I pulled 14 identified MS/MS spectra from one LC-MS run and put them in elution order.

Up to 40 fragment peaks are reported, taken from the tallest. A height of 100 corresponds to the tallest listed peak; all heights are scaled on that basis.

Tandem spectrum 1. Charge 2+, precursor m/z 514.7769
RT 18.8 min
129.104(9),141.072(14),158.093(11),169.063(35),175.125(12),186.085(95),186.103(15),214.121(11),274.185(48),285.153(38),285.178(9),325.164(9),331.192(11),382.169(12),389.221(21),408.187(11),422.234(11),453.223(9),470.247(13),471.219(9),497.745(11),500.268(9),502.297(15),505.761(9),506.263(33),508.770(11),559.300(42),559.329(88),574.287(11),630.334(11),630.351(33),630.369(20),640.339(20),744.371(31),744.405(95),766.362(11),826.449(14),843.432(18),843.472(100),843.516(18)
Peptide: GQVNAGIDVR
Confidence: very strong, 99%
Alternative assignments: none
Chemical formula: C42H73N15O15; Explained intensity: 67%; Neutral mass: 1027.539 Da; Residues the ladder does not order: G1-Q2, V9-R10
Fragment matches: 843.472 -> y(8) | 744.405 -> y(7) | 186.085 -> b(2) | 559.329 -> y(5) | 274.185 -> y(2) | 285.153 -> b(3) | 169.063 -> b(2)-NH3 | 506.263 -> parent-NH3++ | 630.351 -> y(6) | 389.221 -> y(3) | 640.339 -> b(7) | 502.297 -> y(4) | 826.449 -> y(8)-NH3 | 382.169 -> b(4)-NH3 | 158.093 -> a(2) | 422.234 -> y(8)++

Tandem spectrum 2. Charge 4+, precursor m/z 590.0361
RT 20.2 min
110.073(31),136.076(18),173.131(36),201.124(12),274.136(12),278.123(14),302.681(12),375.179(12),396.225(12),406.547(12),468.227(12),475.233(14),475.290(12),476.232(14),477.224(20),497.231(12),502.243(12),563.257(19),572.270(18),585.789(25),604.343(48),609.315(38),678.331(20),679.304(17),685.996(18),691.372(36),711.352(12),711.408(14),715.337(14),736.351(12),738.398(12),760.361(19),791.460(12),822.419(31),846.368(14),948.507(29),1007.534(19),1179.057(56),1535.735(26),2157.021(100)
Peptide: SLTGEHAGSYHPLANMSEATRK
Confidence: strong, 90%
Alternative assignments: none
Chemical formula: C99H157N31O34S; Explained intensity: 56%; Neutral mass: 2356.115 Da; Residues the ladder does not order: S1-L2, G4-H11, P12-A14, A19-K22
Fragment matches: 2157.021 -> y(20) | 604.343 -> y(5) | 609.315 -> y(11)++ | 173.131 -> a(2) | 691.372 -> y(6) | 822.419 -> y(7) | 110.073 -> immonium H | 1535.735 -> b(15) | 585.789 -> parent-NH3++++ | 678.331 -> b(7)-H2O | 136.076 -> immonium Y | 685.996 -> y(19)+++ | 475.290 -> y(4) | 201.124 -> b(2) | 396.225 -> int. PLAN | 406.547 -> y(11)+++ | 711.352 -> b(14)++

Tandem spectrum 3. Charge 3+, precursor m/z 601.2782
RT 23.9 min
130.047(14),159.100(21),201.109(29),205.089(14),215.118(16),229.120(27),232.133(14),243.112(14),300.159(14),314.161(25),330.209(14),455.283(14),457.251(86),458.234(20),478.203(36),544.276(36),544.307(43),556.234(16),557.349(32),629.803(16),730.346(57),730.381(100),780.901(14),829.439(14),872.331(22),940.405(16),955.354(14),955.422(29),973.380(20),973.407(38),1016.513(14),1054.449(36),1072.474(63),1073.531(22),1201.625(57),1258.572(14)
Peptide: NQYDHDVTVWSPQGR
Confidence: strong, 90%
Alternative assignments: none
Chemical formula: C78H112N24O26; Explained intensity: 44%; Organism: Opisthorchis viverrini; Neutral mass: 1800.813 Da; Residues the ladder does not order: N1-Q2, Y3-T8, P12-R15
Fragment matches: 730.381 -> y(6) | 457.251 -> y(4) | 1072.474 -> b(9) | 973.407 -> b(8) | 478.203 -> b(8)-H2O++ | 544.276 -> y(5) | 1054.449 -> b(9)-H2O | 215.118 -> a(2) | 243.112 -> b(2) | 829.439 -> y(7) | 1258.572 -> b(10)

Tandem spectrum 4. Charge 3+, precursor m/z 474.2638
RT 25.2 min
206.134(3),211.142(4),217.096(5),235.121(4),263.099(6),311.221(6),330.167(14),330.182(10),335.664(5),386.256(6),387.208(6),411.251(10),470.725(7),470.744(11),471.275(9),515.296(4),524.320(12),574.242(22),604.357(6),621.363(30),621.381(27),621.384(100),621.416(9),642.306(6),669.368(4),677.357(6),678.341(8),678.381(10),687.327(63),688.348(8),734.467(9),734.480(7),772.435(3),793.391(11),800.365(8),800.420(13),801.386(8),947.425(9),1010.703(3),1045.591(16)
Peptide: GMRNDILPLHVR
Confidence: strong, 90%
Alternative assignments: none
Chemical formula: C61H105N21O16S; Explained intensity: 46%; Neutral mass: 1419.770 Da; Residues the ladder does not order: G1-D5, H10-R12
Fragment matches: 621.384 -> y(5) | 687.327 -> b(6) | 574.242 -> b(5) | 800.420 -> b(7) | 524.320 -> y(4) | 411.251 -> y(3) | 734.467 -> y(6) | 604.357 -> y(5)-NH3

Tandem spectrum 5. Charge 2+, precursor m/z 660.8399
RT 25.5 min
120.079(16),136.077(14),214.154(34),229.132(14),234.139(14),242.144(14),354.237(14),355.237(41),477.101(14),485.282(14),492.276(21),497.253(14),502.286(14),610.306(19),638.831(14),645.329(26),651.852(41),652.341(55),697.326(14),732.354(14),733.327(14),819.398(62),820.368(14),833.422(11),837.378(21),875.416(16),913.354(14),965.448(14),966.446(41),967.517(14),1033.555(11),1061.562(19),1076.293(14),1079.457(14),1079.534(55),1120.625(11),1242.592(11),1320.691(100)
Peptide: QLLFSSNPEASK
Confidence: strong, 90%
Alternative assignments: none
Chemical formula: C58H93N15O20; Explained intensity: 57%; Neutral mass: 1319.665 Da; Residues the ladder does not order: Q1-L2, N7-K12
Fragment matches: 1320.691 -> parent | 819.398 -> y(8) | 652.341 -> parent-NH3++ | 1079.534 -> y(10) | 355.237 -> b(3) | 651.852 -> parent-H2O++ | 966.446 -> y(9) | 214.154 -> a(2) | 645.329 -> y(6) | 120.079 -> immonium F | 485.282 -> b(4)-NH3 | 732.354 -> y(7)

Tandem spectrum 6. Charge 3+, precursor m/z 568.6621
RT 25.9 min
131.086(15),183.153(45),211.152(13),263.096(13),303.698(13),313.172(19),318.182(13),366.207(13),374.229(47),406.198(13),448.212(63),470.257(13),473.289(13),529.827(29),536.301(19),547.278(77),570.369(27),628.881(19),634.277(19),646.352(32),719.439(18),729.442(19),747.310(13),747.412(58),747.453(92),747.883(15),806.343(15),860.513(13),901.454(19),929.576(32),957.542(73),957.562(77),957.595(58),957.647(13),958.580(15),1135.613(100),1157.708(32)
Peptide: GTKHPLIPITVVSEGR
Confidence: strong, 90%
Alternative assignments: none
Chemical formula: C76H130N22O22; Explained intensity: 51%; Neutral mass: 1702.964 Da; Residues the ladder does not order: G1-I7, P8-I9, S13-R16
Fragment matches: 747.453 -> b(7) | 547.278 -> y(5) | 957.542 -> y(9) | 448.212 -> y(4) | 747.412 -> y(7) | 957.595 -> b(9) | 374.229 -> b(7)++ | 646.352 -> y(6) | 1157.708 -> b(11) | 529.827 -> b(10)++ | 729.442 -> b(7)-H2O | 628.881 -> b(12)++

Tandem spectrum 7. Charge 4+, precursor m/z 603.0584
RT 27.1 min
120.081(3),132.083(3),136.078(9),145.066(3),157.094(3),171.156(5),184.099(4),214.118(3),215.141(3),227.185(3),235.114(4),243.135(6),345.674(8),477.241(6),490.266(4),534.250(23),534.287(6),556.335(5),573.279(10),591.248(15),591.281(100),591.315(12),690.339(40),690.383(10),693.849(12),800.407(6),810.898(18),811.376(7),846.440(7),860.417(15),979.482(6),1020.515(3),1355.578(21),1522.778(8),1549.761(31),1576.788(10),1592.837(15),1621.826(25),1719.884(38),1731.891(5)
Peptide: KSINLDESKLEEYAVVGGSQSR
Confidence: strong, 90%
Alternative assignments: none
Chemical formula: C102H169N29O38; Explained intensity: 61%; Neutral mass: 2408.204 Da; Residues the ladder does not order: K1-L5, D6-E7, K9-E12, S19-R22
Fragment matches: 591.281 -> y(6) | 690.339 -> y(7) | 1719.884 -> b(15) | 1549.761 -> b(13) | 534.250 -> y(5) | 810.898 -> b(14)++ | 693.849 -> b(12)++ | 573.279 -> y(6)-H2O | 136.078 -> immonium Y | 345.674 -> y(7)++ | 1522.778 -> y(14) | 800.407 -> b(7) | 477.241 -> y(4) | 556.335 -> b(5) | 214.118 -> int. VGG

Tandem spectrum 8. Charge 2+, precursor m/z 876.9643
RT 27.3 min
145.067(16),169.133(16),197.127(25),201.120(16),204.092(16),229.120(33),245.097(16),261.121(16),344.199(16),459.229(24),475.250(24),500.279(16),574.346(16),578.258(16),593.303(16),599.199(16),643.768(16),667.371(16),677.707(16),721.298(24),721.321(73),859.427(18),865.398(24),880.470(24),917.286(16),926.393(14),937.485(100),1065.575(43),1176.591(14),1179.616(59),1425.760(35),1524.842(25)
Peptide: DIVFVNKGSSLPAYSR
Confidence: strong, 90%
Alternative assignments: none
Chemical formula: C79H125N21O24; Explained intensity: 46%; Neutral mass: 1751.914 Da; Residues the ladder does not order: D1-I2, S9-L11, P12-R16
Fragment matches: 937.485 -> y(9) | 1179.616 -> y(11) | 1065.575 -> y(10) | 1425.760 -> y(13) | 229.120 -> b(2) | 1524.842 -> y(14) | 475.250 -> b(4) | 880.470 -> y(8) | 201.120 -> a(2) | 593.303 -> y(5)

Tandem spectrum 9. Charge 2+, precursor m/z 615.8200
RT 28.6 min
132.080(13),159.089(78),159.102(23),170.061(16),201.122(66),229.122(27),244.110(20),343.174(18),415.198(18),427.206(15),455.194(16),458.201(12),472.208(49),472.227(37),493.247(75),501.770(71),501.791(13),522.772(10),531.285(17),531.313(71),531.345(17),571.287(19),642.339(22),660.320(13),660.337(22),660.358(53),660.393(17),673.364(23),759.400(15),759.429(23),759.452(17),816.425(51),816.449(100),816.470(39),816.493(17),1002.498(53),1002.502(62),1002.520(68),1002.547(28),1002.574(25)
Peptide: DIWGVEPSTVK
Confidence: very strong, 99%
Alternative assignments: none
Chemical formula: C56H87N13O18; Explained intensity: 55%; Neutral mass: 1229.625 Da; Residues the ladder does not order: D1-I2, P7-K11
Fragment matches: 816.449 -> y(8) | 159.089 -> immonium W | 493.247 -> y(9)-NH3++ | 501.770 -> y(9)++ | 531.313 -> y(5) | 1002.520 -> y(9) | 201.122 -> a(2) | 660.358 -> y(6) | 472.227 -> b(4) | 229.122 -> b(2) | 759.429 -> y(7) | 642.339 -> y(6)-H2O | 244.110 -> int. WG | 571.287 -> b(5) | 415.198 -> b(3)

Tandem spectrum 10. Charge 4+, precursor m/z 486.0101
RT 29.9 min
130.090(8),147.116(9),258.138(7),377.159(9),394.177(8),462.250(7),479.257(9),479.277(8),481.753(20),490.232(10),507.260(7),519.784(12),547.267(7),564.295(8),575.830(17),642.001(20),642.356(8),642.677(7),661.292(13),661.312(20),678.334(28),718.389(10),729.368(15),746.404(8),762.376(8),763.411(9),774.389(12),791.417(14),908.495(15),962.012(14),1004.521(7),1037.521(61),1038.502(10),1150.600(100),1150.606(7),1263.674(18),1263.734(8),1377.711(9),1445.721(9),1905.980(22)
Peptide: QAHGIGNILEDRFTIEK
Confidence: strong, 90%
Alternative assignments: none
Chemical formula: C85H137N25O27; Explained intensity: 42%; Organism: Opisthorchis viverrini; Neutral mass: 1940.011 Da; Residues the ladder does not order: Q1-G4, D11-K17
Fragment matches: 1037.521 -> y(8) | 678.334 -> b(7) | 661.312 -> b(7)-NH3 | 481.753 -> parent-NH3++++ | 1263.674 -> y(10) | 908.495 -> y(7) | 791.417 -> b(8) | 774.389 -> b(8)-NH3 | 490.232 -> b(5)-NH3 | 1377.711 -> y(11) | 377.159 -> b(4)-NH3 | 394.177 -> b(4) | 564.295 -> b(6) | 1150.606 -> y(9) | 547.267 -> b(6)-NH3 | 507.260 -> b(5)

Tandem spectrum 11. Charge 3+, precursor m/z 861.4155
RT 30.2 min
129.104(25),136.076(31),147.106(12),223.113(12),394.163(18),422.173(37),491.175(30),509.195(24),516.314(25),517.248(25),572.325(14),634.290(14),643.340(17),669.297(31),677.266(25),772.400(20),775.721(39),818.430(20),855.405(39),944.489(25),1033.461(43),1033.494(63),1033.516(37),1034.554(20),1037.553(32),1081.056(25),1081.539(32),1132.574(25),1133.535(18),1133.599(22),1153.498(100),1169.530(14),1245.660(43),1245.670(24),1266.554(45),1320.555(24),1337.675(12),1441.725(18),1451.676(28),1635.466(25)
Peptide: (+42.01)-SEYSWKDTNLALVGSEEDRNVK
Confidence: strong, 90%
Alternative assignments: none
Chemical formula: C111H172N30O41; Explained intensity: 52%; Neutral mass: 2581.225 Da; Residues the ladder does not order: S1-Y3, K6-T8, G14-K22
Fragment matches: 1153.498 -> b(9) | 1033.494 -> y(9) | 1266.554 -> b(10) | 1245.660 -> y(11) | 855.405 -> parent-H2O+++ | 669.297 -> b(11)++ | 136.076 -> immonium Y | 491.175 -> b(4)-H2O | 944.489 -> y(17)++ | 1132.574 -> y(10) | 517.248 -> y(9)++ | 677.266 -> b(5)-H2O | 1081.056 -> y(19)++ | 1320.555 -> b(11)-NH3 | 509.195 -> b(4) | 772.400 -> y(14)++ | 394.163 -> a(3)

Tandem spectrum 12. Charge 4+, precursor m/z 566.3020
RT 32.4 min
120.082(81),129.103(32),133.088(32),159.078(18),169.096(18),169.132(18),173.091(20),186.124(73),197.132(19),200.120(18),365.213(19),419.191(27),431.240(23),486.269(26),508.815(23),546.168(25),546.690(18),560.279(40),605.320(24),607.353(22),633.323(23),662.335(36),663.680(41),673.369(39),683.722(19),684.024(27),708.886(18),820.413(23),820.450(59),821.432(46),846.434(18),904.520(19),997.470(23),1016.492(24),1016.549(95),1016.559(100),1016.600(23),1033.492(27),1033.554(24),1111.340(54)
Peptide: NVTKQQFLSAEPVFIEHFK
Confidence: strong, 90%
Alternative assignments: none
Chemical formula: C106H160N26O29; Explained intensity: 47%; Neutral mass: 2261.179 Da; Residues the ladder does not order: N1-F7, L8-E11, P12-V13, H17-K19
Fragment matches: 1016.559 -> y(8) | 1016.549 -> y(17)-NH3++ | 120.082 -> immonium F | 186.124 -> a(2) | 820.450 -> y(6) | 560.279 -> y(4) | 673.369 -> y(5) | 129.103 -> y(1)-H2O | 486.269 -> int. TKQQ | 431.240 -> y(3) | 846.434 -> b(7) | 159.078 -> int. SA | 708.886 -> y(12)++

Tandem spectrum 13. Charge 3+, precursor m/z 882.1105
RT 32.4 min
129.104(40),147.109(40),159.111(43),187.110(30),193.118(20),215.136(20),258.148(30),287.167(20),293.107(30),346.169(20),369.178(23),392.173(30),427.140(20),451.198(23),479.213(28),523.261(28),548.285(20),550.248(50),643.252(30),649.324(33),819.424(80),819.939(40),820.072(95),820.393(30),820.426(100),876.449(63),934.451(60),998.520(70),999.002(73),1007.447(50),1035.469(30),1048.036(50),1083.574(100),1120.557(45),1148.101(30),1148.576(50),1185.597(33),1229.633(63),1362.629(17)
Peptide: SVYEAVKDDSWIRNEYLSTIQK
Confidence: strong, 90%
Alternative assignments: none
Chemical formula: C118H182N30O39; Explained intensity: 52%; Neutral mass: 2643.310 Da; Residues the ladder does not order: S1-V2, S10-R13, N14-I20, Q21-K22
Fragment matches: 1083.574 -> y(18)++ | 819.424 -> y(13)++ | 998.520 -> y(16)++ | 876.449 -> parent-NH3+++ | 1229.633 -> y(20)++ | 934.451 -> y(15)++ | 550.248 -> b(5) | 1048.036 -> y(17)++ | 1120.557 -> b(19)-NH3++ | 159.111 -> a(2) | 129.104 -> y(1)-H2O | 649.324 -> b(6) | 1185.597 -> b(20)++ | 187.110 -> b(2) | 258.148 -> y(2)-NH3 | 1148.101 -> y(19)++ | 479.213 -> b(4) | 548.285 -> y(9)++

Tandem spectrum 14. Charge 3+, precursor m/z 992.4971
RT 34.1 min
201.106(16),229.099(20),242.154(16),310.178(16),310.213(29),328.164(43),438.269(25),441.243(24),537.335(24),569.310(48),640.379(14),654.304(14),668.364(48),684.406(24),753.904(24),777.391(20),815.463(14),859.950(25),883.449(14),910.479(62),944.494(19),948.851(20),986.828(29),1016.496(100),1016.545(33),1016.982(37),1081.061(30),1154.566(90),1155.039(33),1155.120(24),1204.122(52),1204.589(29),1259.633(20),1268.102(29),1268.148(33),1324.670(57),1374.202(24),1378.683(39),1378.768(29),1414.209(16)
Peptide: MPVLQVFEPDTPDKPKNYVESMAIAR
Confidence: strong, 90%
Alternative assignments: none
Chemical formula: C133H211N33O40S2; Explained intensity: 67%; Neutral mass: 2974.469 Da; Residues the ladder does not order: M1-P2, P9-D10, P12-D13, K14-V19, E20-R26
Fragment matches: 1016.496 -> y(18)++ | 1154.566 -> y(20)++ | 910.479 -> y(16)++ | 1324.670 -> y(23)++ | 1204.122 -> y(21)++ | 569.310 -> b(5) | 328.164 -> b(3) | 1268.148 -> y(22)++ | 310.213 -> int. PVL | 986.828 -> parent-NH3+++ | 438.269 -> int. PVLQ | 859.950 -> y(15)++ | 537.335 -> int. PVLQV | 684.406 -> int. PVLQVF | 753.904 -> y(13)++ | 1374.202 -> y(24)++ | 229.099 -> b(2) | 777.391 -> y(7) | 1259.633 -> y(22)-NH3++ | 944.494 -> b(8) | 1414.209 -> y(25)-NH3++ | 201.106 -> a(2) | 654.304 -> int. PDTPDK | 815.463 -> b(7) | 883.449 -> y(23)+++

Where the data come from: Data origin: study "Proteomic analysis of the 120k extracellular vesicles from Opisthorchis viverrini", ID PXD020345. The sample analysed here came from Opisthorchis viverrini. The sample: material: 120k extracellular vesicles from adult worm excretory/secretory products; medium: RPMI 1640 with 1% glucose; extract: surface peptides (trypsin shaving). The proteins were cleaved with trypsin. Spectrometer: TripleTOF 6600.